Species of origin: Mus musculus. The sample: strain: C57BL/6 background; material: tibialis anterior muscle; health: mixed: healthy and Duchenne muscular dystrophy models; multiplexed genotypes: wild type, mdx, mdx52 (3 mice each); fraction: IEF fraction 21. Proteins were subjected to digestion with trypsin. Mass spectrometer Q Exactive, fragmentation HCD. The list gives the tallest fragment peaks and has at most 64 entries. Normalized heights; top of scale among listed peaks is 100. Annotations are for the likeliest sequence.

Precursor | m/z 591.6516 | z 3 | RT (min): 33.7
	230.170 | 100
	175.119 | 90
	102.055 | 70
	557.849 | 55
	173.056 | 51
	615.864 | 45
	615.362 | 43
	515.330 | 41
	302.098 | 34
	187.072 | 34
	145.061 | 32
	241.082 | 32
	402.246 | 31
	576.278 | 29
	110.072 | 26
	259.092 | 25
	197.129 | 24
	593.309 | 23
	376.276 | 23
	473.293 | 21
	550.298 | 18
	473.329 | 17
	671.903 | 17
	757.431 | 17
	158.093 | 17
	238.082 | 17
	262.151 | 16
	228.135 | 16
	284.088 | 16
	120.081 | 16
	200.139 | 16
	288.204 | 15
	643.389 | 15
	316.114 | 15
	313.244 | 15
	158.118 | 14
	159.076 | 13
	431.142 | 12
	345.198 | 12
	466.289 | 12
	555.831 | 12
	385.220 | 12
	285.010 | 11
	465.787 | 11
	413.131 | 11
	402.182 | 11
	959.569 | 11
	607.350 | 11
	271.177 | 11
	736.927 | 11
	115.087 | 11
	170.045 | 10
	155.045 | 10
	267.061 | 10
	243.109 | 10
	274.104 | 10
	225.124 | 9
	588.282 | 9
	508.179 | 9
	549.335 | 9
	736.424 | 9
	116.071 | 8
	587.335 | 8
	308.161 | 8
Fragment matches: y1 (175.119); y2 (288.204); y3 (402.246); y4 (515.330); y5 (643.389); y6 (757.431); y7²⁺ (557.849); y8²⁺ (615.362); y9²⁺ (671.903); y10²⁺ (736.424); b2 (173.056); b3 (302.098); b4 (431.142); y1-NH3 (158.093); y2-NH3 (271.177); y3-NH3 (385.220); y7-NH3²⁺ (549.335); b2-H2O (155.045); b3-H2O (284.088); b4-H2O (413.131); a2 (145.061); a3 (274.104); int GE-CO (159.076); int GE (187.072); int IN-CO (200.139); int IN (228.135); int EE-H2O (241.082); int NQ (243.109); int EE (259.092); int GEE (316.114); int DK[TMT6plex] (473.293); int DK[TMT6plex]N (587.335); Imm-E (102.055); intact tag (230.170); y8²⁺ isotope (615.864); y10²⁺ isotope (736.927)
Proposed sequence: DGEEIDK[TMT6plex]NQINIR
Estimated probability: 99%
Runners-up: none found
Mods: a TMT 6/10/11-plex tag on K7 | Molecular formula: C71[13C]4H126N21[15N]O27 | From protein: Myosin-binding protein C, slow-type (Mybpc1, A0A571BEN1) | Species: Mus musculus | Residues the ladder does not order: D1-G2